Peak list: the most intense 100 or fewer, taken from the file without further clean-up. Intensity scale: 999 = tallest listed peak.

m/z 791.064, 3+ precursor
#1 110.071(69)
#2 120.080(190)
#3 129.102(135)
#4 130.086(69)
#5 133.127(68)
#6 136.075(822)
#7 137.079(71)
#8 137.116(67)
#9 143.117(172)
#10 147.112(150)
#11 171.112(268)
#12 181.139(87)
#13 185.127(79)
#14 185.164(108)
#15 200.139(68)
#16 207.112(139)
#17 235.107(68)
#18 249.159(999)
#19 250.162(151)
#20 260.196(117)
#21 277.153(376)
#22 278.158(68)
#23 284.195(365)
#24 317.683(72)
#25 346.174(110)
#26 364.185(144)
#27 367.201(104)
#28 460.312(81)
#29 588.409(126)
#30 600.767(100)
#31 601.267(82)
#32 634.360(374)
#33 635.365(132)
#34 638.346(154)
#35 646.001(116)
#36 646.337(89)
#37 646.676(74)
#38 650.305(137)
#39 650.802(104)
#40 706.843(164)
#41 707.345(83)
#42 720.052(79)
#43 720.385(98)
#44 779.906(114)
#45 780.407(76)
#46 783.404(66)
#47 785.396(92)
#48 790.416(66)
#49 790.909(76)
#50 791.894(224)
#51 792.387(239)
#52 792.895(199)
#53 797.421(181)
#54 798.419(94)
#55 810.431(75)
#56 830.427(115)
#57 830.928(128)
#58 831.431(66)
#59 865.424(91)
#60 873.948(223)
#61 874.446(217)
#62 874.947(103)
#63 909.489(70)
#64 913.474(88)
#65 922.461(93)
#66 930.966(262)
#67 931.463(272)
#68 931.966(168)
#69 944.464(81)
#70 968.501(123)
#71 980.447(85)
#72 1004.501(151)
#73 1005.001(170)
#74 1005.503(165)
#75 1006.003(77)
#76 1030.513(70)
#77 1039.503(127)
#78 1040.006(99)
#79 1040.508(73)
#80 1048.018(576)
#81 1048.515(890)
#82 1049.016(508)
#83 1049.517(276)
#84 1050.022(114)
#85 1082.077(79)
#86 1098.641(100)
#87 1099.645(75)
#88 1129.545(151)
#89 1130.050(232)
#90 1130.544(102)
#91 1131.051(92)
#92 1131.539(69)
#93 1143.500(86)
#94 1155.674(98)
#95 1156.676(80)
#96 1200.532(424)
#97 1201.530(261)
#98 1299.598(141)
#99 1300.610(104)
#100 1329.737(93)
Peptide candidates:
1. IYSFNSTNDSSGPANLDKSILK | 0.99
Modified residues: none | Elemental formula: C103H163N27O37 | Matched intensity: 61% | Cleavages seen: 14 of 21 | From protein: ATP-dependent RNA helicase DHX29 (DHX29, Q7Z478) | Protein positions: 66-87 | Observed mass: 2370.170 Da
Matched peaks: a2 at 249.159 | y20(2+) M+1 at 1048.515 | immonium Y at 136.075 | y20(2+) at 1048.018 | y20(2+) M+2 at 1049.016 | b2 at 277.153 | y20(2+) M+3 at 1049.517 | y18(2+) M+1 at 931.463 | y18(2+) at 930.966 | y21(2+) M+1 at 1130.050 | y17(2+) at 873.948 | y17(2+) M+1 at 874.446 | immonium F at 120.080 | y19(2+) M+1 at 1005.001 | y18(2+) M+2 at 931.966 | y19(2+) M+2 at 1005.503 | y19(2+) at 1004.501 | y21(2+) at 1129.545 | a2 M+1 at 250.162 | y1 at 147.112 | b3 at 364.185 | int SF-CO at 207.112 | y1-H2O at 129.102 | y16(2+) M+1 at 830.928 | y20-NH3(2+) at 1039.503 | y5 at 588.409 | y2 at 260.196 | y16(2+) at 830.427 | y15(2+) at 779.906 | b3-H2O at 346.174 | y17(2+) M+2 at 874.947 | y21(2+) M+2 at 1130.544 | y10 at 1098.641 | y20-NH3(2+) M+1 at 1040.006 | y11 at 1155.674 | y18-NH3(2+) at 922.461 | y13 at 1329.737 | precursor-NH3(3+) at 785.396 | y21(2+) M+3 at 1131.051 | y17-NH3(2+) at 865.424 | y4 at 460.312 | y11 M+1 at 1156.676 | y19(2+) M+3 at 1006.003 | y15(2+) M+1 at 780.407 | y10 M+1 at 1099.645 | y20-NH3(2+) M+2 at 1040.508 | immonium Y M+1 at 137.079 | y1-NH3 at 130.086 | int SF at 235.107 | b2 M+1 at 278.158 | y16(2+) M+2 at 831.431

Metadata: The biological material was derived from Homo sapiens. Recorded for this sample: extract: whole proteome; method: triplex SILAC (light/medium/heavy), basic reversed-phase fractionation, Q Exactive; silac mix: light lenalidomide 1 uM, medium lenalidomide 10 uM, heavy DMSO; fraction: 13. The proteins were cleaved with trypsin. Ions fragmented via HCD.